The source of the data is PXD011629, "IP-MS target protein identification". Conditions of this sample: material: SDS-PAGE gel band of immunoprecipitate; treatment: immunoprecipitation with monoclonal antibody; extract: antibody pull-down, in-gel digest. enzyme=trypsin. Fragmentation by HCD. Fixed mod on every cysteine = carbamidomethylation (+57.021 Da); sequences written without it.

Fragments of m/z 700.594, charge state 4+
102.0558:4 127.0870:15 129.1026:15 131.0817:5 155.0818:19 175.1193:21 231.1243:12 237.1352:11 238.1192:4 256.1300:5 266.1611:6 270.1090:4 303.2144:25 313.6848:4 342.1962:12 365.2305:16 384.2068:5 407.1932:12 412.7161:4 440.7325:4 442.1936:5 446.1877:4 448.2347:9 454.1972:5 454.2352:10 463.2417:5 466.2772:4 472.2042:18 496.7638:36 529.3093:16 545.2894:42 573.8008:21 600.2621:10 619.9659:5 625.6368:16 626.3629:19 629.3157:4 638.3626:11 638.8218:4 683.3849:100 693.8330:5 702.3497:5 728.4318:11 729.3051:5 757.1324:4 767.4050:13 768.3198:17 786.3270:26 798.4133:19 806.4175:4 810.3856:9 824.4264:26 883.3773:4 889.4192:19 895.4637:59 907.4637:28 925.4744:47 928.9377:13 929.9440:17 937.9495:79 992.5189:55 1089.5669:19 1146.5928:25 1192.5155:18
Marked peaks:
| m/z | ion |
|---|---|
| 175.1193 | y1 |
| 303.2144 | y2 |
| 529.3093 | y4 |
| 626.3629 | y5 |
| 313.6848 | y5^2 |
| 683.3849 | y6 |
| 342.1962 | y6^2 |
| 798.4133 | y7 |
| 895.4637 | y8 |
| 448.2347 | y8^2 |
| 992.5189 | y9 |
| 496.7638 | y9^2 |
| 1089.5669 | y10 |
| 545.2894 | y10^2 |
| 1146.5928 | y11 |
| 573.8008 | y11^2 |
| 702.3497 | y13^2 |
| 810.3856 | y15^2 |
| 889.4192 | y17^2 |
| 937.9495 | y18^2 |
| 625.6368 | y18^3 |
| 266.1611 | b2 |
| 365.2305 | b3 |
| 466.2772 | b4 |
| 638.3626 | b6 |
| 767.4050 | b7 |
| 384.2068 | b7^2 |
| 824.4264 | b8 |
| 412.7161 | b8^2 |
| 925.4744 | b9 |
| 463.2417 | b9^2 |
| 629.3157 | y12-H2O^2 |
| 693.8330 | y13-NH3^2 |
| 928.9377 | y18-H2O^2 |
| 806.4175 | b8-H2O |
| 907.4637 | b9-H2O |
| 454.2352 | b9-H2O^2 |
| 127.0870 | PG-CO internal |
| 155.0818 | PG internal |
| 237.1352 | HV internal |
| 238.1192 | GTP-H2O internal |
| 256.1300 | GTP internal |
| 270.1090 | PDG internal |
| 407.1932 | PPPD internal |
| 446.1877 | TTDQ internal |
| 472.2042 | PGTTD internal |
| 600.2621 | PGTTDQ internal |
| 102.0558 | E immonium |
Top hit: KHVTTAEGTPGTTDQEGPPPDGPPEKR
Confidence: 0.99
Formula: C118H187N35O44 | Monoisotopic mass: 2798.3471 Da | Bond coverage: 20 of 26 | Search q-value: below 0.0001 | Protein: AT-rich interactive domain-containing protein 1A (ARID1A, O14497) | Taxon: Homo sapiens | Precursor neutral mass: 2798.347 Da